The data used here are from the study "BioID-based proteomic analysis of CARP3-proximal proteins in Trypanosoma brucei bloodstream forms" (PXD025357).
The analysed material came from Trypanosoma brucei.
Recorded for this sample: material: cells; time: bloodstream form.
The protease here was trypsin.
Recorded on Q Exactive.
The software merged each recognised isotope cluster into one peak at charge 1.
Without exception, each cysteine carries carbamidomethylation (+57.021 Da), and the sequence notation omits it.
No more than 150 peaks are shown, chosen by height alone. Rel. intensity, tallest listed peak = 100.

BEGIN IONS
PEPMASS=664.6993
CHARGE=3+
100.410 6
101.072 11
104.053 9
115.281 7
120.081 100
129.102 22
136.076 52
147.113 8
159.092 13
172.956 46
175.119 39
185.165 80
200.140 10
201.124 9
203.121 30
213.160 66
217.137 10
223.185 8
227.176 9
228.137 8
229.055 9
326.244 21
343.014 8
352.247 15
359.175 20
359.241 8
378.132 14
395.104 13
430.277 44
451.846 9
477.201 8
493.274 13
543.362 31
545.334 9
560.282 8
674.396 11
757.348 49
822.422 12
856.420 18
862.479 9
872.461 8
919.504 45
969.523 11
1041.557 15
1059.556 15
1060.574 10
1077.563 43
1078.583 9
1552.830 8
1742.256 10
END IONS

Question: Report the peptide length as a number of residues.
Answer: Residues: 19.

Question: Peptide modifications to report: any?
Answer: None.

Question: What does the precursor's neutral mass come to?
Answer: By the relation M = (m/z − 1.00728) × 3, M is 1991.076 Da.

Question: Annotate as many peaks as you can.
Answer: y1 = 175.119, y3 = 359.241, y4 = 430.277, y5 = 543.362, y6 = 674.396, y8 = 862.479, y9 = 919.504, b2 = 213.160, b3 = 326.244, y11-H2O = 1059.556, a2 = 185.165, internal-LI = 227.176, internal-DDF = 378.132, internal-VDDF = 477.201, immonium M = 104.053, immonium F = 120.081

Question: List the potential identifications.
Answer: VLIVDDFIGTGSTMLAALR (0.99)

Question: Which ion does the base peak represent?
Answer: For m/z 120.081, the assignment is immonium F: the immonium ion of phenylalanine.

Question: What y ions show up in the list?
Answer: y1, y3, y4, y5, y6, y8 and y9.